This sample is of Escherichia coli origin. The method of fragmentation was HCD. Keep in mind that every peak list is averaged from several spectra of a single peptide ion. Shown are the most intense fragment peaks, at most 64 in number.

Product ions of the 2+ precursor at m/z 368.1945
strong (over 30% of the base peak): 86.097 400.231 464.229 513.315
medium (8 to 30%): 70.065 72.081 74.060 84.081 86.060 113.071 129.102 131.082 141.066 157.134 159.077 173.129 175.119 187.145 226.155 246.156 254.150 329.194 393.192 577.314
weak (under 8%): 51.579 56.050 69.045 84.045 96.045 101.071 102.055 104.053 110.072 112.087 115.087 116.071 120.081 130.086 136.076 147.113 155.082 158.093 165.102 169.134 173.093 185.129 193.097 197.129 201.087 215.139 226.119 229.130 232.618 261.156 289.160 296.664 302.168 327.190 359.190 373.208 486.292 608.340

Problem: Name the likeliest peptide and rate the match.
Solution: GTLAM[Oxidation]AR (prob. 95%)

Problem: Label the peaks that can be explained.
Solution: immonium L/I at 86.10; y4-CH4SO+ at 400.23; y4+ at 464.23; y5-CH4SO+ at 513.32; a2+ at 131.08; y1+ at 175.12; b2+ at 159.08; y5+ at 577.31; y3+ at 393.19; internal LA-CO at 157.13; immonium T at 74.06; y3-CH4SO+ at 329.19; internal TL-CO at 187.15; y2+ at 246.16; b3-H2O+ at 254.15; b2-H2O+ at 141.07; y1-NH3+ at 158.09; y5++ at 289.16; internal LA at 185.13; y2-NH3+ at 229.13; precursor-H2O++ at 359.19; immonium R-NH3 at 112.09; internal TL at 215.14; internal TL-H2O at 197.13; y4++ at 232.62; immonium M at 104.05

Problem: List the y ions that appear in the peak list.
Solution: y1, y2, y3, y4 and y5.

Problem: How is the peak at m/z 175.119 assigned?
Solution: You are looking at y1+ at m/z 175.119, which corresponds to the last residue (R), charge 1+.